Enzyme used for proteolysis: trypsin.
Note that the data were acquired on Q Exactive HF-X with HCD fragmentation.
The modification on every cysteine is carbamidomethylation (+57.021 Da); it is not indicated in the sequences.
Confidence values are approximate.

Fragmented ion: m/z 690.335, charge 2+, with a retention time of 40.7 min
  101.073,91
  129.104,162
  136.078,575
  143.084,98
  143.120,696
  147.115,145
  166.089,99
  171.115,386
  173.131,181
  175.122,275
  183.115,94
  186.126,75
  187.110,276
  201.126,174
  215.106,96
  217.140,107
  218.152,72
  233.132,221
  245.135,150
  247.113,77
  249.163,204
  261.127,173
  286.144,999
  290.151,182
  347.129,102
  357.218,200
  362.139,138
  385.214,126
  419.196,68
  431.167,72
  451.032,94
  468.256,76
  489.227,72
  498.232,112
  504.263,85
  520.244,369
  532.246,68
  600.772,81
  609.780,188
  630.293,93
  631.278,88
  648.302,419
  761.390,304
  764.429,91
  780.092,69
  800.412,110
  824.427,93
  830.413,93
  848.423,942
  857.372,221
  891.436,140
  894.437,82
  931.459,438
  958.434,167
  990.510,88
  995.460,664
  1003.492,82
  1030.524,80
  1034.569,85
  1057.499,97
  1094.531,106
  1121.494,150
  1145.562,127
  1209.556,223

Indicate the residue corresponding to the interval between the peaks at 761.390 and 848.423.
The two peaks differ by 87.033; this matches serine (S), residue mass 87.032.

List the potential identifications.
GIDVM(ox)SLQTEDR
How sure: almost certain

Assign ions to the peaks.
Q immonium: 101.073
a(2): 143.120
b(2): 171.115
SL-CO internal: 173.131
y(1): 175.122
SL-H2O internal: 183.115
DV-CO internal: 187.110
SL internal: 201.126
DV internal: 215.106
VM(ox) internal: 247.113
b(3): 286.144
y(2): 290.151
a(4): 357.218
b(4): 385.214
y(3): 419.196
b(5)-CH4SO: 468.256
y(8)-H2O++: 489.227
y(8)++: 498.232
y(4): 520.244
b(5): 532.246
y(5)-H2O: 630.293
y(5)-NH3: 631.278
y(5): 648.302
y(6): 761.390
y(7)-H2O: 830.413
y(7): 848.423
y(8)-CH4SO: 931.459
y(8): 995.460
y(9): 1094.531
y(10)-CH4SO: 1145.562
y(10): 1209.556

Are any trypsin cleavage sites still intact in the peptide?
No.

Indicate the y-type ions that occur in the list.
y1, y2, y3, y4, y5, y6, y7, y8, y9 and y10.

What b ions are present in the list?
b2, b3, b4 and b5.

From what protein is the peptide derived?
Pyridoxal 5'-phosphate synthase subunit PdxS (pdxS, A0A1D2KR74, Brochothrix thermosphacta), residues 278 to 289.